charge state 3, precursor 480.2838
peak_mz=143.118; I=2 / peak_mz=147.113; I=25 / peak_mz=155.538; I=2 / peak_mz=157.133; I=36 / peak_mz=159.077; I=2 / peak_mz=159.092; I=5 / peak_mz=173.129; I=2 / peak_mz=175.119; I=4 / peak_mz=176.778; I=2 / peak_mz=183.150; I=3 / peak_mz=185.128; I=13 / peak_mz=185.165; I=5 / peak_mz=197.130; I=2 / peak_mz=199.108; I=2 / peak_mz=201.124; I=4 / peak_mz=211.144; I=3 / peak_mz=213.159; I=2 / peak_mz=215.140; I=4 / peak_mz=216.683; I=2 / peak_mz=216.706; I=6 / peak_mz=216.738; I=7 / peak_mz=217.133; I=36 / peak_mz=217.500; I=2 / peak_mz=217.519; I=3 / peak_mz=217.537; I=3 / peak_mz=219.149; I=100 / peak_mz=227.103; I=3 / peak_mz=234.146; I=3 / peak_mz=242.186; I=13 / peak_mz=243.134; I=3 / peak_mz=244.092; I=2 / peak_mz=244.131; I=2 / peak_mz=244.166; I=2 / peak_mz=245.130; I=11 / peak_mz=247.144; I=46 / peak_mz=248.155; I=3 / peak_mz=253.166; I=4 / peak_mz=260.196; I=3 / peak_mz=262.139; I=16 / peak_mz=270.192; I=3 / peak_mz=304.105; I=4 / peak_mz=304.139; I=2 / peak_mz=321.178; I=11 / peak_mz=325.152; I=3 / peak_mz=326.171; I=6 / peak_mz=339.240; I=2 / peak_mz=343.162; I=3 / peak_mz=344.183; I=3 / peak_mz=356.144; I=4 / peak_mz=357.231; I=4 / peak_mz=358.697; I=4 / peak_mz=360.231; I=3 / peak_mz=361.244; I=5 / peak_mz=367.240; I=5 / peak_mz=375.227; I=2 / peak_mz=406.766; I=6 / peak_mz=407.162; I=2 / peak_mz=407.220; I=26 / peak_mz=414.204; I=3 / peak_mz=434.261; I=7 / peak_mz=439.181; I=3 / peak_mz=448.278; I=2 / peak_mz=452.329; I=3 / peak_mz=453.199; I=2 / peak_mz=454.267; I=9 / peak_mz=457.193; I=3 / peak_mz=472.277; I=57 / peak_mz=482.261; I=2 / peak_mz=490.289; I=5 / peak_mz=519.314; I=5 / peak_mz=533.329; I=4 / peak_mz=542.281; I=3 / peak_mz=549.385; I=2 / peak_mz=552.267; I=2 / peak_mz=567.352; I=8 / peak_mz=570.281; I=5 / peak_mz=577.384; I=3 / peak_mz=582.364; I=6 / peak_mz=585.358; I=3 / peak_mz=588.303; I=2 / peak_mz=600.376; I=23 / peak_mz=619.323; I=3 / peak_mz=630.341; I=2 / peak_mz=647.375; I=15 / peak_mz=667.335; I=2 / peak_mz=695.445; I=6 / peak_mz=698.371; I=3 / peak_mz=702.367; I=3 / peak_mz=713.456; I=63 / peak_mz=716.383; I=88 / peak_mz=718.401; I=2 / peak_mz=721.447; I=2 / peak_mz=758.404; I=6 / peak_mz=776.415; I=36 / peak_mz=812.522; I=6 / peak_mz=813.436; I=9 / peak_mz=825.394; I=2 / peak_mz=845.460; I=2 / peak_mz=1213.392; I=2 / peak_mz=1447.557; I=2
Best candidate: LRPPLSGAQASITK
Probability: 0.90
Monoisotopic mass: 1437.8304 Da
Cleavages seen: 9 of 13
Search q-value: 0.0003
From protein: Protein deacetylase HDAC6 (HDAC6, A0A3Q1MFK1)
Residues: 900-913
Measured neutral mass: 1437.830 Da
Fragment matches:
- 147.113: y1
- 361.244: y3
- 448.278: y4
- 519.314: y5
- 647.375: y6
- 718.401: y7
- 270.192: b2
- 367.240: b3
- 577.384: b5
- 721.447: b7
- 630.341: y6-NH3
- 758.404: y8-NH3
- 253.166: b2-NH3
- 175.119: b3-H2O²⁺
- 549.385: a5

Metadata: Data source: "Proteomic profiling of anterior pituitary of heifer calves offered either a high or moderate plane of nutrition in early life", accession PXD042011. The sample analysed here came from Bos taurus. Recorded for this sample: material: anterior pituitary; time: 21 weeks of age. Enzymatic digestion was performed using trypsin. Mass spectrometer Q Exactive HF, fragmentation HCD.